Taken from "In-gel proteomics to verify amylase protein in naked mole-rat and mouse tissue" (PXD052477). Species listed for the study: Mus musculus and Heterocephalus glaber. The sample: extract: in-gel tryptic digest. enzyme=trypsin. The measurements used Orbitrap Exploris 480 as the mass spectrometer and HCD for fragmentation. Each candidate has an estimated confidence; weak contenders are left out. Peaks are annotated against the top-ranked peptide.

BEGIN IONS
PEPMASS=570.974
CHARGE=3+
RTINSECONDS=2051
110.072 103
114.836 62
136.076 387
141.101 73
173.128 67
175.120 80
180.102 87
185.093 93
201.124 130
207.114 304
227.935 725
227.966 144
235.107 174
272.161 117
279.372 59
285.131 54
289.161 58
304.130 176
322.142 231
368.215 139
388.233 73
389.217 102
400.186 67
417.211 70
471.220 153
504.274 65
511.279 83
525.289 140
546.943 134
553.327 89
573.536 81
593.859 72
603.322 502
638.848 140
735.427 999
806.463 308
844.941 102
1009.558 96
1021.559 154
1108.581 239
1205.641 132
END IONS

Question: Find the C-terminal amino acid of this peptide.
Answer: R = arginine.

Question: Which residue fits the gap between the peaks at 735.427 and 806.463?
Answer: Taking the difference yields 71.036, in agreement with alanine (A), residue mass 71.037.

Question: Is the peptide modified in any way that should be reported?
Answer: No, none.

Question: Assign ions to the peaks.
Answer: y1 +R 175.120, y2 +N 289.161, y3 +V 388.233, y4 +H 525.289, y6 +PL 735.427, y6 2+ 368.215, y7 +A 806.463, y9 +SQ 1021.559, y9 2+ 511.279, y10 +S 1108.581, y11 +P 1205.641, y12 2+ +A 638.848, b2 +AY 235.107, b3 +S 322.142, b6 +LAP 603.322, b3-H2O 304.130, b4-H2O 417.211, a2 207.114, SL-CO internal 173.128, PS internal 185.093, SL internal 201.124, SLA internal 272.161, PSSQ internal 400.186, PSSQA internal 471.220, immonium H 110.072, immonium Y 136.076

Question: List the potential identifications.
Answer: AYSLAPSSQAPLHVNR
P(correct): 90%

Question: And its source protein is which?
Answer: Sorbin and SH3 domain-containing protein 1 (GW7_15720, G5C153, Heterocephalus glaber), residues 1671 to 1686; the same sequence is also encoded elsewhere (other genes: 1).

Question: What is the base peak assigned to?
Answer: m/z 735.427 is labelled y6, which refers to the last 6 residues (PLHVNR), charge 1+.